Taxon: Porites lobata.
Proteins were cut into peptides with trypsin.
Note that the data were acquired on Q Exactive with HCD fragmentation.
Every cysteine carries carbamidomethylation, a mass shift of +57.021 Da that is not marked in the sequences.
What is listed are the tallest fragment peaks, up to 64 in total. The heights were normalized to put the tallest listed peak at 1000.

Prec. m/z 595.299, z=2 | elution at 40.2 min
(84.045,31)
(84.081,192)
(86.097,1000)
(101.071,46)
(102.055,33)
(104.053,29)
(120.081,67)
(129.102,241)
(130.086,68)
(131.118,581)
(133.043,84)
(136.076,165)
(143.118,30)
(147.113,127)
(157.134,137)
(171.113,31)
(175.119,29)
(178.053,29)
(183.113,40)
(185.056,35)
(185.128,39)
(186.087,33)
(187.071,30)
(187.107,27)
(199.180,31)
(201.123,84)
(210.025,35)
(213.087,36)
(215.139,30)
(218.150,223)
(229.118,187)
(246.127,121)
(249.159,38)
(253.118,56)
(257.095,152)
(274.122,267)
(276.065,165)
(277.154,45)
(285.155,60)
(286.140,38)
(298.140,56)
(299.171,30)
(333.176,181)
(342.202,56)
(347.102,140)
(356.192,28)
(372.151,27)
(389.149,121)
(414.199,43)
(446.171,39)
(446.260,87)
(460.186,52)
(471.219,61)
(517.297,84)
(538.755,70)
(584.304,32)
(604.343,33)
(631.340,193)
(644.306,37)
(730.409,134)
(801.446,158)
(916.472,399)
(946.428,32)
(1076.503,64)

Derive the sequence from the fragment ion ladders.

Taking the precursor at m/z 595.299 with its charge of 2+, we get a neutral mass of 1188.583 Da.

y series, reading in from the C-terminus, initial value water plus a proton (19.018):
y1 147.113: +128.095 = K
y2 218.150: +71.037 = A
y3 333.176: +115.026 = D
y4 446.260: +113.084 = L/I
y5 517.297: +71.037 = A
y6 631.340: +114.043 = N
y7 730.409: +99.069 = V
y8 801.446: +71.037 = A
y9 916.472: +115.026 = D
y10 1076.503: +160.031 = C(+57.02)
From: last y ion; to: whole peptide (MH+); difference: 113.09 = L/I

b-ion ladder, read starting at the N-terminus, from a single proton (1.007):
b2 274.122: +273.115 = a gap (could be C(+57.02) + L/I, or S + W, in either order)
b3 389.149: +115.027 = D
b4 460.186: +71.037 = A

We match the spectrum to LCDAVNAIDAK, calculated mass 1188.581 Da. Caveat: nothing in these steps tells L from I.

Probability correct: 99%
Peak assignments: 84.081 imm(K-NH3) | 86.097 imm(L/I) | 129.102 y1-H2O | 130.086 y1-NH3 | 133.043 imm(C(cam)) | 143.118 int(AV-CO) | 147.113 y1 | 157.134 int(AI-CO) | 171.113 int(AV) | 185.128 int(AI) | 186.087 int(NA) | 187.071 int(DA) | 201.123 y2-NH3 | 218.150 y2 | 229.118 int(ID) | 246.127 a2 | 274.122 b2 | 276.065 int(CD) | 285.155 int(AVN) | 286.140 int(DAV) | 299.171 int(NAI) | 333.176 y3 | 347.102 int(CDA) | 356.192 int(AVNA) | 389.149 b3 | 414.199 int(NAID) | 446.171 int(CDAV) | 446.260 y4 | 460.186 b4 | 517.297 y5 | 538.755 y10²⁺ | 631.340 y6 | 730.409 y7 | 801.446 y8 | 916.472 y9 | 1076.503 y10